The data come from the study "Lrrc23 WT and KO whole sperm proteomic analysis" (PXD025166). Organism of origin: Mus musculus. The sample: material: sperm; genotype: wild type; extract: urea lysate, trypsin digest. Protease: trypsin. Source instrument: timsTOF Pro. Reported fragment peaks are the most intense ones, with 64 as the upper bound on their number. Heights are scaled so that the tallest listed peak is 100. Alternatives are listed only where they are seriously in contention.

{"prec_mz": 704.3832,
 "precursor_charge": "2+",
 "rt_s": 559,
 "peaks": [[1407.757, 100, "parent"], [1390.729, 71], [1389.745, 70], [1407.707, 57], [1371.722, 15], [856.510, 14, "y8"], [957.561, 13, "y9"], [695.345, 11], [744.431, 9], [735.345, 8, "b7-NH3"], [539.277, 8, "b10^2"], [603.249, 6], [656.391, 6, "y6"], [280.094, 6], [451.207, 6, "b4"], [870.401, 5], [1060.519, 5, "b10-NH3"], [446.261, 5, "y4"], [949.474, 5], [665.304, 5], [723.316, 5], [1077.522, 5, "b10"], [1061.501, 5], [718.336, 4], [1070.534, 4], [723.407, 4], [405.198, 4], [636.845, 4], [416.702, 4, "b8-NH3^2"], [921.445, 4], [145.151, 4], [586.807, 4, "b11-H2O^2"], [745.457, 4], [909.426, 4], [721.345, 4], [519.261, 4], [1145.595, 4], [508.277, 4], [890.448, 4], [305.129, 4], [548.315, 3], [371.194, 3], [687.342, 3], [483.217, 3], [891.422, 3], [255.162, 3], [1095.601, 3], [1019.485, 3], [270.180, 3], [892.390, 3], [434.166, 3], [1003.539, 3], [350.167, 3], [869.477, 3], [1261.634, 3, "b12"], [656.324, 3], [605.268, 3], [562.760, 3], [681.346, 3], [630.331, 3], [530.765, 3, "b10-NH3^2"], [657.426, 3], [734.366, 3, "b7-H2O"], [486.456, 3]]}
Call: QGQHTISPLDLAK
Estimated confidence: 55%
Observed mass: 1406.752 Da